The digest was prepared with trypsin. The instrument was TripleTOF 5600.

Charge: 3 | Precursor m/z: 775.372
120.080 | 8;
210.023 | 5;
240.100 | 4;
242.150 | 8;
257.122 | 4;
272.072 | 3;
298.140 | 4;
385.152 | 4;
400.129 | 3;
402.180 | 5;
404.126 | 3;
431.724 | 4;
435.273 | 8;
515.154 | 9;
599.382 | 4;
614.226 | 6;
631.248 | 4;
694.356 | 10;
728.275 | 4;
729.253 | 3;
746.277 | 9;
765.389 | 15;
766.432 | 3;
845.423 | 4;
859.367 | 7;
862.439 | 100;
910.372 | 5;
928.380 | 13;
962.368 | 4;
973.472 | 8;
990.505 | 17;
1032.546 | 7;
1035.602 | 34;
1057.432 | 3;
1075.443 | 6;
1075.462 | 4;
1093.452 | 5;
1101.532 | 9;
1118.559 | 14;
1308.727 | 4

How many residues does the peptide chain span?
The peptide has 20 residues.

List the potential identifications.
1. QC[Carbamidomethyl]QDVDLSFLQQPAGSDLFR (prob. 0.99)

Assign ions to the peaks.
y3 at 435.273; y6 at 694.356; y7 at 765.389; y8 at 862.439; y8(2+) at 431.724; y9 at 990.505; y10 at 1118.559; b5 at 631.248; b6 at 746.277; b7 at 859.367; b9 at 1093.452; y8-NH3 at 845.423; y9-NH3 at 973.472; y10-NH3 at 1101.532; b2-NH3 at 272.072; b3-NH3 at 400.129; b4-NH3 at 515.154; b5-NH3 at 614.226; b6-H2O at 728.275; b6-NH3 at 729.253; b8-H2O at 928.380; b9-H2O at 1075.443; internal-LQ at 242.150; internal-QQ at 257.122; internal-C[Carbamidomethyl]QD at 404.126; F immonium at 120.080

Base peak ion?
The ion observed at m/z 862.439 is y8. It represents the last 8 residues (PAGSDLFR), charge 1+.

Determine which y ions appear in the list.
y3, y6, y7, y8, y9 and y10.

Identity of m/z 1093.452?
m/z 1093.452, ion b9, the first 9 residues (QCQDVDLSF), charge 1+.

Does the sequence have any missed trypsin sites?
None present.